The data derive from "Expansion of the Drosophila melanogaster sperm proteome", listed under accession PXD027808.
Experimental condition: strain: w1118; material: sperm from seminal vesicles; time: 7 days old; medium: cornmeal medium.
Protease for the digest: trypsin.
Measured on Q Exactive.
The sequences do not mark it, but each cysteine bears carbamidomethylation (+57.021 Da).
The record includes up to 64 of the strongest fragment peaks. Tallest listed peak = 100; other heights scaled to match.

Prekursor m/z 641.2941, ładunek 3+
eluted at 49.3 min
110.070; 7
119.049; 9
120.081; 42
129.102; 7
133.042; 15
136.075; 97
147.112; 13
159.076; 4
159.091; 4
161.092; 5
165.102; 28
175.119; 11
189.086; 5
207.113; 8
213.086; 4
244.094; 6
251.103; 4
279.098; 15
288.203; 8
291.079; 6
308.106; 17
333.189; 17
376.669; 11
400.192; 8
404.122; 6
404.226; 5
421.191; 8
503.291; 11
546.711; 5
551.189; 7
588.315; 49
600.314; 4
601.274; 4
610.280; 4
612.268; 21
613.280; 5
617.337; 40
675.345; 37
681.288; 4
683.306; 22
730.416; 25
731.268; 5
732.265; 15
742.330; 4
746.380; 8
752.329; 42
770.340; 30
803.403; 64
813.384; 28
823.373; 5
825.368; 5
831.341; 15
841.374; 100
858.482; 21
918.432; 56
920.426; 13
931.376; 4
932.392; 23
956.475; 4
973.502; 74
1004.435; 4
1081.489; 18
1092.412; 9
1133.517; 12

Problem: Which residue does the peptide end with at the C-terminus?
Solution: Lysine, symbol K.

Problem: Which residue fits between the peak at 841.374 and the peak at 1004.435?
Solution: A residue mass of 163.063, that of tyrosine (Y), matches the observed gap of 163.061.

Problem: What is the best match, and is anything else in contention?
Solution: NREPDASAYDGASPSAWK, 99%

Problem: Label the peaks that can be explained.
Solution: y1-H2O (129.102) | imm(Y) (136.075) | y1 (147.112) | internal-AS (159.076) | imm(W) (159.091) | internal-PD (213.086) | internal-DGA (244.094) | internal-YD-CO (251.103) | internal-YD (279.098) | y2 (333.189) | b7-H2O++ (376.669) | b3 (400.192) | y3 (404.226) | b8++ (421.191) | y5 (588.315) | b5 (612.268) | y6 (675.345) | b6 (683.306) | y7 (746.380) | b7-H2O (752.329) | b7 (770.340) | y8 (803.403) | a8 (813.384) | b8-H2O (823.373) | b8 (841.374) | y9 (918.432) | b9 (1004.435) | y10 (1081.489)
Probably co-isolated: FCDQINSQLR, 2+, precursor 640.81. Ions: y1 (175.119) | y2 (288.203) | b2 (308.106) | y4 (503.291) | b4 (551.189) | y5 (617.337) | y6 (730.416) | y8 (973.502)